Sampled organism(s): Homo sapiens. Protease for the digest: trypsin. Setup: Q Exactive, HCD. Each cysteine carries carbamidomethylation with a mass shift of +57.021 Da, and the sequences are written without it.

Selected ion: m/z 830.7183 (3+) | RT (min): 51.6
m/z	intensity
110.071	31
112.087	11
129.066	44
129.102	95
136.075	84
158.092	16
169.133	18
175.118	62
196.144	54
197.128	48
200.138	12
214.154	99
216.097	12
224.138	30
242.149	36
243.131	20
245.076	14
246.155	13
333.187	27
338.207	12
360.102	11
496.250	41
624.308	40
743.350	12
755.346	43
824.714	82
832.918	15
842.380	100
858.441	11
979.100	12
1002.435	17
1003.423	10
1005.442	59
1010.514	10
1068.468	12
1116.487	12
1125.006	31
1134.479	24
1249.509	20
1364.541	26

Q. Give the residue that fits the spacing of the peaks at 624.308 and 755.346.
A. The interval measures 131.038 and matches methionine (M), residue mass 131.040.

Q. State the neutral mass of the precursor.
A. A neutral mass of 2489.133 Da follows from (m/z − 1.00728) × 3.

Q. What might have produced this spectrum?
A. QIIETAKQDVDDEYSMQYSAR [99%]

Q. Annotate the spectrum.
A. 112.087 R-NH3 immonium, 136.075 Y immonium, 158.092 y1-NH3, 175.118 y1, 200.138 int(AK), 214.154 a2, 224.138 b2-H2O, 242.149 b2, 243.131 int(IE), 245.076 int(DE), 246.155 y2, 333.187 y3, 338.207 b3-NH3, 360.102 int(DDE), 496.250 y4, 624.308 y5, 743.350 b13++, 755.346 y6, 824.714 prec-H2O+++, 842.380 y7, 1005.442 y8, 1010.514 b9-NH3, 1068.468 y18++, 1125.006 y19++, 1134.479 y9, 1249.509 y10, 1364.541 y11

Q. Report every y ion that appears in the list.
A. y1, y2, y3, y4, y5, y6, y7, y8, y9, y10, y11, y18 and y19.

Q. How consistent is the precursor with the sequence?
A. m/z (calc) = 830.7200; error = -2.0 ppm.